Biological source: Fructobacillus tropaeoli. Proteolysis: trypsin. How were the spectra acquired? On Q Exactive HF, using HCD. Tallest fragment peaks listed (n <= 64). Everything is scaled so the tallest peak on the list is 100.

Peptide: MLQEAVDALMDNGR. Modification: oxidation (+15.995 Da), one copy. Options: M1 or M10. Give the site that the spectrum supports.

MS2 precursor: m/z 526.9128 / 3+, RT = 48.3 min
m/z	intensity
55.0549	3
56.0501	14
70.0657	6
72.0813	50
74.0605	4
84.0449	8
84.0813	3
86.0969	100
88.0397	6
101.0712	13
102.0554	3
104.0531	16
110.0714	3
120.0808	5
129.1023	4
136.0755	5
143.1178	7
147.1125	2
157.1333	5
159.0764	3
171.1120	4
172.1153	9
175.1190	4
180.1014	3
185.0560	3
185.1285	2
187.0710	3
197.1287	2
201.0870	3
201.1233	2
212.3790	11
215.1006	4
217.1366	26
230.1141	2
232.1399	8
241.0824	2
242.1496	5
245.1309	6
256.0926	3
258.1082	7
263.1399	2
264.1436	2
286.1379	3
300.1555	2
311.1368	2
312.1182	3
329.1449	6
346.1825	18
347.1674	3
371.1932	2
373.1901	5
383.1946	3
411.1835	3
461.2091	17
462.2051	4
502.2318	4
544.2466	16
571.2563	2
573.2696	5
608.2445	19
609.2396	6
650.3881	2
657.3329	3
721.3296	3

With the modification at M10, the peptide reads MLQEAVDALM[Oxidation]DNGR. The signal assigned to b2 at 245.1309, b3 at 373.1901 and y5 at 608.2445 is compatible with M10 and not with M1.

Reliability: 99%
Annotated peaks:
175.1190: y1
232.1399: y2
346.1825: y3
461.2091: y4
608.2445: y5
721.3296: y6
245.1309: b2
373.1901: b3
502.2318: b4
573.2696: b5
544.2466: y5-CH4SO
657.3329: y6-CH4SO
217.1366: a2
143.1178: int AV-CO
157.1333: int AL-CO
159.0764: int DA-CO
171.1120: int AV
185.1285: int AL
187.0710: int DA
201.0870: int EA
215.1006: int VD
230.1141: int QE-CO
242.1496: int LQ
258.1082: int QE
286.1379: int AVD
300.1555: int EAV
311.1368: int QEA-H2O
329.1449: int QEA
371.1932: int LQE
72.0813: V immonium
84.0449: E-H2O immonium
86.0969: L/I immonium
88.0397: D immonium
101.0712: Q immonium
102.0554: E immonium
104.0531: M immonium